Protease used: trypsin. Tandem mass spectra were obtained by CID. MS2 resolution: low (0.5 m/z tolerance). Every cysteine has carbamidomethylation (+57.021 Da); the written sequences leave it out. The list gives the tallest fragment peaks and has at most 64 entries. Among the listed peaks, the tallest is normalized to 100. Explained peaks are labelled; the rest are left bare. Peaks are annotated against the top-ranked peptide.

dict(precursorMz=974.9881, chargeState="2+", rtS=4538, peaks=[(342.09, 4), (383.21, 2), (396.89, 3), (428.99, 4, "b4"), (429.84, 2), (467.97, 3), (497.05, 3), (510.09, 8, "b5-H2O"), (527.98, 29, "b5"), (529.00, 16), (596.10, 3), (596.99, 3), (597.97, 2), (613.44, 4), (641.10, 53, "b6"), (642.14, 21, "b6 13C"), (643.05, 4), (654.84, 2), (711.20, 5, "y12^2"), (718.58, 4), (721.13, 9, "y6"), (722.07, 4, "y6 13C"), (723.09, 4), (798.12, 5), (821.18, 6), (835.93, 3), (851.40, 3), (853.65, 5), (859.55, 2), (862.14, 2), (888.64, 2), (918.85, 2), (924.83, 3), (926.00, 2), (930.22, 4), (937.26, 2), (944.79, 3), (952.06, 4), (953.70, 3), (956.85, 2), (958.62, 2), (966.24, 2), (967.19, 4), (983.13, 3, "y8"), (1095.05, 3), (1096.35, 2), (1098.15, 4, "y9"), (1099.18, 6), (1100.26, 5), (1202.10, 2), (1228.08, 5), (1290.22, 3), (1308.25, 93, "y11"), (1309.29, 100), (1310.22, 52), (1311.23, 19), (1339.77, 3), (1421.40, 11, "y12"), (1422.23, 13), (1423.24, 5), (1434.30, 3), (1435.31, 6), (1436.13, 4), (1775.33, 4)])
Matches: {"ADIEVIPIDYVNTAMER": "90%"}
Modified residues: none; Calculated mass: 1947.9612 Da; Precursor error: +0.2 ppm; Intensity explained: 41%; Measured neutral mass: 1947.962 Da; Stretches of unproven order: A1-E4, P7-I8, Y10-V11, N12-R17